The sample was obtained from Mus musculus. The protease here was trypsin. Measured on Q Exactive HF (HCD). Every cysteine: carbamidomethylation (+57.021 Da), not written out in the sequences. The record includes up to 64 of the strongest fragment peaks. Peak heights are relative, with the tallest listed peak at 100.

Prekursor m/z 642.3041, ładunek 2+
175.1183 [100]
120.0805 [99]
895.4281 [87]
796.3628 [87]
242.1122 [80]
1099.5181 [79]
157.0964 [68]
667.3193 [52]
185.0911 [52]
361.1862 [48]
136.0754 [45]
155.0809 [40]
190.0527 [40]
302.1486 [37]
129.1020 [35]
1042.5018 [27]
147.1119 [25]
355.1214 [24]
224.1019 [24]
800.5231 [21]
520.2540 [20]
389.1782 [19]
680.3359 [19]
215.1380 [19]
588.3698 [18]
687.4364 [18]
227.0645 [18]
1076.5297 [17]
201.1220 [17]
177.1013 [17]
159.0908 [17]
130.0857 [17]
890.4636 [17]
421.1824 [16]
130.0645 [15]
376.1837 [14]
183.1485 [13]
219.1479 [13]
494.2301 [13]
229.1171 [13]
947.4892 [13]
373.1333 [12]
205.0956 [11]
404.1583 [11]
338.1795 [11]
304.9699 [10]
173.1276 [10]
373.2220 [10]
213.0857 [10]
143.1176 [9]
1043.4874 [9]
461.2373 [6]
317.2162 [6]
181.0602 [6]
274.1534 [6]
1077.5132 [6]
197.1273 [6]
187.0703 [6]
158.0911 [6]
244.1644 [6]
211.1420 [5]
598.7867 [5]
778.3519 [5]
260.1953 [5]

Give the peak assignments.
y1 (175.1183), y3 (421.1824), y4 (520.2540), y5 (667.3193), y6 (796.3628), y7 (895.4281), y8 (1042.5018), y9 (1099.5181), y10++ (598.7867), b2 (185.0911), b3 (242.1122), b4 (389.1782), y1-NH3 (158.0911), y3-NH3 (404.1583), y6-H2O (778.3519), b3-H2O (224.1019), a2 (157.0964), a4 (361.1862), int(PG) (155.0809), int(GF-CO) (177.1013), int(VE-CO) (201.1220), int(GF) (205.0956), int(VE) (229.1171), int(PGF) (302.1486), int(FVE) (376.1837), immonium F (120.0805)

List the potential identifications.
SPGFVEFVMDR (0.99)

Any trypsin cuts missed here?
None.

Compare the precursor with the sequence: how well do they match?
Theory gives m/z 642.3081; the error is then -6.2 ppm.

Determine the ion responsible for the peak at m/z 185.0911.
Peak m/z 185.0911 -> b2: the first 2 residues (SP), charge 1+.

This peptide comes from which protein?
26S proteasome non-ATPase regulatory subunit 5 (Psmd5, Q8BJY1), residues 434 to 444.